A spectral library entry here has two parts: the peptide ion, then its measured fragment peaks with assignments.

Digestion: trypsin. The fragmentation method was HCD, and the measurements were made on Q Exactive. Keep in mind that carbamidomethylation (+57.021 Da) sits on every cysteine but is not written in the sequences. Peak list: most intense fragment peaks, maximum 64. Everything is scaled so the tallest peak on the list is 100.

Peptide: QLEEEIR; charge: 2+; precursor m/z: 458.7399
65.199=5
65.254=3
70.066=14
72.082=13
74.061=11
84.045=11 = imm E-H2O
84.081=7
86.097=71 = imm L/I
87.056=9
96.815=7
96.822=13
101.071=12 = a1
102.055=19 = imm E
115.087=7
120.081=13
129.065=5
129.102=14
130.086=3
136.075=5
143.082=5
143.117=8
147.113=11
169.133=6
171.113=5
173.128=85
175.119=38 = y1
196.144=13
197.128=47
199.071=10
199.144=11
201.123=13
214.154=16 = a2
224.139=11 = b2-H2O
225.123=13 = b2-NH3
233.131=12
241.081=7
242.149=5 = b2
260.197=22
261.126=7
288.203=26 = y2
289.161=8
328.112=5
354.164=6 = b3-NH3
358.184=5
359.238=10
361.198=5
390.702=5
406.205=9
417.246=14 = y3
449.243=9
449.736=75 = parent-H2O++
474.264=6
501.242=11
543.270=6
545.300=7
546.286=21 = y4
578.275=5
586.786=100
604.302=6
657.322=14 = y5-H2O
675.330=33 = y5
774.409=3
814.327=5
815.376=5
Conf.: 99%

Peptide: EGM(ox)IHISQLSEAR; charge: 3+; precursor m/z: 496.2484
110.072=10 = imm H
116.071=11
120.081=15
129.102=12
136.076=9
143.081=10
143.118=9
159.112=9
161.092=12
171.076=9
173.128=6 = internal-IS-CO
175.119=26 = y1
187.144=5
189.087=15
191.118=5
197.128=6
199.180=20
201.123=10 = internal-IS
215.138=11
227.175=6
229.132=6 = y2-NH3
243.133=12
246.156=39 = y2
251.150=8 = internal-IH
258.144=7
284.160=15
316.096=20 = b3-H2O
326.168=6
343.161=8
351.683=8
359.204=7
375.199=21 = y3
417.244=7
427.262=6
444.221=6 = y4-H2O
457.234=6
462.230=100 = y4
488.282=12
502.241=8
520.777=9 = y9++
537.315=17
559.320=44
566.234=18 = b5-H2O
575.313=43 = y5
621.307=5
630.315=22
643.376=8
658.388=13
679.325=22 = b6-H2O
686.345=10 = y6-NH3
686.858=11
688.360=33
703.375=9 = y6
729.355=9
748.339=13
766.349=13 = b7-H2O
783.376=6
790.404=9 = y7
801.449=15
802.449=24
804.440=5
830.411=5
876.400=10
894.413=21 = b8-H2O
Conf.: 99%

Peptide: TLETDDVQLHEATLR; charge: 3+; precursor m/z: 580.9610
120.081=17
127.086=4
129.102=12
130.086=5
136.076=11
143.118=15
147.112=8
169.133=13
175.119=18 = y1
183.149=12
187.108=4
187.144=100 = a2
197.128=10 = b2-H2O
200.140=9 = internal-VQ-CO
201.123=5
211.144=13
215.139=28 = b2
228.134=12 = internal-VQ
235.121=11
243.133=5 = internal-LE
256.201=6
288.202=4 = y2
294.180=6
310.212=4
325.186=5
332.109=5 = internal-TDD
364.175=11
390.741=6
443.138=6
460.293=6 = y4
468.258=5
475.758=5 = y8-NH3++
476.261=6
516.282=5
522.300=5
524.792=33 = y9-H2O++
533.803=9 = y9++
541.324=19
542.209=4
572.325=49
589.331=12 = y5
591.322=9 = y10++
623.350=8
648.829=8 = y11++
699.353=21 = y12++
724.397=19
726.389=25 = y6
733.400=7
736.356=4
754.867=18 = y13-H2O++
763.874=28 = y13++
765.390=4
780.473=17
839.475=14 = y7
852.454=27
867.500=8
880.440=12
927.545=8
928.537=4
934.517=7
951.525=17
967.531=15 = y8
1024.589=5
1048.574=4
Conf.: 99%

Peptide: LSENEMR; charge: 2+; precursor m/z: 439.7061
63.770=3
70.066=17
72.082=23
74.061=17
84.045=9 = imm E-H2O
84.081=9
86.097=100 = imm L/I
87.056=4 = imm N
96.822=3
101.071=7
102.055=10 = imm E
104.053=2 = imm M
110.071=5
115.087=8
116.071=4
120.081=11
129.066=6
129.102=11
130.086=4
131.082=6
136.076=24
141.065=3
141.102=3
143.081=5
143.118=7
147.113=6
155.081=3
157.133=2
158.092=4 = y1-NH3
159.076=8
169.097=3
173.128=13 = a2
175.119=21 = y1
183.112=3 = b2-H2O
185.164=3
187.144=3
189.087=4
201.123=11 = b2
235.108=3
281.149=11
284.160=4
288.203=9
304.129=3
306.160=5 = y2
386.687=6
387.271=8
388.219=3
404.225=3
430.697=2 = parent-H2O++
458.306=5
475.263=6
476.266=8
501.205=2
549.244=8 = y4
574.329=4
575.333=8
611.330=3
616.232=3
622.287=3
648.335=2
678.288=11 = y5
688.415=3
699.313=4
765.319=13 = y6
Conf.: 99%